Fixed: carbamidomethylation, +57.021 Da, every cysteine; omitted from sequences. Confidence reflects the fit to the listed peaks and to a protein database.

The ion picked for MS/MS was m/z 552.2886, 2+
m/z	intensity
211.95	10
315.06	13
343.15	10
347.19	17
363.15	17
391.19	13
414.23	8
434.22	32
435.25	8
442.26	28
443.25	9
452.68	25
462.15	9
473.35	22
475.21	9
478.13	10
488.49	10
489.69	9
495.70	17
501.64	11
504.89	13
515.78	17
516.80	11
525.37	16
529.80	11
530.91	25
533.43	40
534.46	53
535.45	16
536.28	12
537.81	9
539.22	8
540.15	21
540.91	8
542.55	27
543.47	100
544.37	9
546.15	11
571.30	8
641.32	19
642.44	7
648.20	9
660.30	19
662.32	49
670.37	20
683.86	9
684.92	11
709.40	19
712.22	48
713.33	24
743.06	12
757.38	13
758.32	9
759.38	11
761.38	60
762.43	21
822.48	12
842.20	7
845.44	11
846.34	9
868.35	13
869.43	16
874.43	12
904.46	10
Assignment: ASAIVEVSDGR (99%)
Mods: none | Monoisotopic mass: 1102.5619 Da | Intensity explained: 39% | Cleavages seen: 7 of 10 | Taxon: Ceratopteris richardii | Measured neutral mass: 1102.563 Da | Order not fixed by the main ion series: A1-S2, D9-R11
Assigned peaks: 347.19: y3, 434.22: y4, 533.43: y5, 662.32: y6, 761.38: y7, 874.43: y8, 473.35: y9^2+, 343.15: b4, 442.26: b5, 571.30: b6, 670.37: b7, 757.38: b8, 543.47: precursor-H2O^2+, 435.25: y4 iso1, 443.25: b5 iso1, 762.43: y7 iso1

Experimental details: The sample was taken from Ceratopteris richardii. Experimental condition: run type: fraction series; material: frond extract; extract: native extract, size exclusion chromatography. Enzymatic digestion was performed using trypsin. Spectrometer: Orbitrap Fusion. Fragment m/z values are accurate only to about 0.5.